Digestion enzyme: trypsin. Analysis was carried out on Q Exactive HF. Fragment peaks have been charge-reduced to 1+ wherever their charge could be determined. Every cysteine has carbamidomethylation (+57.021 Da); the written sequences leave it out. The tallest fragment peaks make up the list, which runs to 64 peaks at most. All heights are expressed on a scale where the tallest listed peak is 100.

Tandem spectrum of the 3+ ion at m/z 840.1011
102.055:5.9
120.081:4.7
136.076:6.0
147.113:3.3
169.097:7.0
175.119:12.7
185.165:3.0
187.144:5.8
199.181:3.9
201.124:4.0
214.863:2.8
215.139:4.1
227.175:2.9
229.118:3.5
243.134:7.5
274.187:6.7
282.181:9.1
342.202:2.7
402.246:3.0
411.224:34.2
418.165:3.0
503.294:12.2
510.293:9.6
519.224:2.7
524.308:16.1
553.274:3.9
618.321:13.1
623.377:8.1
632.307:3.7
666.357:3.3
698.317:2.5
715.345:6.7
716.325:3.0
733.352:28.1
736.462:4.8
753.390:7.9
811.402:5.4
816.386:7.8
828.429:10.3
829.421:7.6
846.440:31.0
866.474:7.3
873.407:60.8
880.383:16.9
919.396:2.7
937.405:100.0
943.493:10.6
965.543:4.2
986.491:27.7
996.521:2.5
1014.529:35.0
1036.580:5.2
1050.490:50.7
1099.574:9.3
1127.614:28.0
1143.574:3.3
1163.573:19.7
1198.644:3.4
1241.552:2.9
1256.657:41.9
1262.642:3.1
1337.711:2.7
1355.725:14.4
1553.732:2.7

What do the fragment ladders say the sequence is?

The neutral mass is 2517.281 Da for the 3+ precursor at m/z 840.1011.

y ladder from the C-terminus, baseline water + proton = 19.018:
y1 175.119: +156.101 = R
y2 274.187: +99.068 = V
y3 402.246: +128.059 = Q
y4 503.294: +101.048 = T
y5 618.321: +115.027 = D
y7 880.383: +262.062 = a gap that fits D + M(+15.99), or M + M (order open)
y8 937.405: +57.022 = G
y9 1050.490: +113.085 = L/I
y10 1163.573: +113.083 = L/I
y11 1262.642: +99.069 = V
Remainder from the last y ion to MH+: 1255.65 = a stretch that the mass alone does not identify

Series: b; read from: N-terminus; start: a proton (1.007):
b2 215.139: +214.132 = a gap that fits L/I + T (order open)
b ion 733.352: +518.213 = a stretch that the mass alone does not identify
b ion 846.440: +113.088 = L/I
b ion 943.493: +97.053 = P
b ion 1014.529: +71.036 = A
b ion 1127.614: +113.085 = L/I
b ion 1256.657: +129.043 = E
b ion 1355.725: +99.068 = V

Partial sequence: <214.132><518.213>LPALEVLLG<262.062>DTQVR. L stands for leucine or isoleucine, which have the same mass.

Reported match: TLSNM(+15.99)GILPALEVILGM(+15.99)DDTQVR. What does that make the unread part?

Gap 214.132 -> TL (214.132)
Gap 518.213 -> SNM(+15.99)GI (518.216)
Gap 262.062 -> M(+15.99)D (262.062)
Peptide mass: 2517.282 Da (calculated).

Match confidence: confident, 98%
Peak labels: 102.055 imm E, 169.097 internal PA, 175.119 y1, 187.144 a2, 199.181 internal IL-28, 201.124 internal LS, 215.139 b2, 227.175 internal IL, 229.118 internal EV, 243.134 internal LE, 274.187 y2, 282.181 internal LPA, 342.202 internal LEV, 402.246 y3, 411.224 internal PALE, 503.294 y4, 510.293 internal PALEV, 618.321 y5, 623.377 internal PALEVI, 715.345 b7-18, 716.325 b7-17, 733.352 b7, 816.386 y7-64, 828.429 b8-18, 829.421 b8-17, 846.440 b8, 873.407 y8-64, 880.383 y7, 919.396 y8-18, 937.405 y8, 943.493 b9, 986.491 y9-64, 996.521 b10-18, 1014.529 b10, 1050.490 y9, 1099.574 y10-64, 1127.614 b11, 1143.574 y21-18(2+), 1163.573 y10, 1198.644 y11-64, 1256.657 b12, 1262.642 y11, 1337.711 b13-18, 1355.725 b13